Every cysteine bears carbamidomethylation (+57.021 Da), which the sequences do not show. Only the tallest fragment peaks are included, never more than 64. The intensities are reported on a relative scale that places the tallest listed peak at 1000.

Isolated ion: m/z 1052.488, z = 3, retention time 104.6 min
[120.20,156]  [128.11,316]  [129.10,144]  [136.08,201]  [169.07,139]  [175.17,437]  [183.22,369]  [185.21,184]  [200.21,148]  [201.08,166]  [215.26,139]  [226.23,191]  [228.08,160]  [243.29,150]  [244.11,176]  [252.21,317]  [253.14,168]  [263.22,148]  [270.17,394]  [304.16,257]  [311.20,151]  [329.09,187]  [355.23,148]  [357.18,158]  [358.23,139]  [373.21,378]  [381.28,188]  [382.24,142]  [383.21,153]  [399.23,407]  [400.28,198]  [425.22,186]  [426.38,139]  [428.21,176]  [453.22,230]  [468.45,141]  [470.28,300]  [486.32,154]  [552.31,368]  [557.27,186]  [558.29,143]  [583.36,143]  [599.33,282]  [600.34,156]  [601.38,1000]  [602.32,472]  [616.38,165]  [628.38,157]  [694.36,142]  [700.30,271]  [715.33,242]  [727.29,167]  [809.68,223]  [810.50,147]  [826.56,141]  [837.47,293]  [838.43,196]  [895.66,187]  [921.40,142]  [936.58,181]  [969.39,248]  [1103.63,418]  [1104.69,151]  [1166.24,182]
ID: (+42.01)-LNEAEQVM(+15.99)DMFGDHFGLNIVHVPAEER (tentative, 50%); alternatively (+42.01)-LNEAEQVMDM(+15.99)FGDHFGLNIVHVPAEER (tentative, 40%)
What each peak is, taking the likeliest candidate:
| m/z | ion |
|---|---|
| 120.20 | imm(F) |
| 128.11 | a1+ |
| 175.17 | y1+ |
| 252.21 | b2-H2O+ |
| 270.17 | b2+ |
| 304.16 | y2+ |
| 381.28 | b3-H2O+ |
| 399.23 | b3+ |
| 453.22 | b4-NH3+ |
| 470.28 | b4+ |
| 486.32 | y4-H2O+ |
| 583.36 | y5-H2O+ |
| 599.33 | b5+ |
| 601.38 | y5+ |
| 602.32 | y5+ isotope |
| 700.30 | y6+ |
| 727.29 | b6+ |
| 809.68 | y14++ |
| 826.56 | b7+ |
| 837.47 | y7+ |
| 895.66 | y16++ |
| 936.58 | y8+ |

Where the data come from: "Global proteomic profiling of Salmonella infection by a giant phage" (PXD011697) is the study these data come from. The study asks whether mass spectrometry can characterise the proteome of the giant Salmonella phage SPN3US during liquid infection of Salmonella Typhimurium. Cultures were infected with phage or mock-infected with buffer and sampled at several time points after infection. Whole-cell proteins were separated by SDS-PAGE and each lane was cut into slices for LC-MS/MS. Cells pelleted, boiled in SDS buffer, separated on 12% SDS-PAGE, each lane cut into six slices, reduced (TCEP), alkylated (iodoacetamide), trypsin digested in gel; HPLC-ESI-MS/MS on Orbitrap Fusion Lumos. Sample conditions: organism: Salmonella enterica serovar Typhimurium; material: cells; medium: M9CA medium with glucose. Digestion: trypsin. Instrument = Orbitrap Fusion Lumos. The fragment scans are low resolution (about ±0.5 m/z).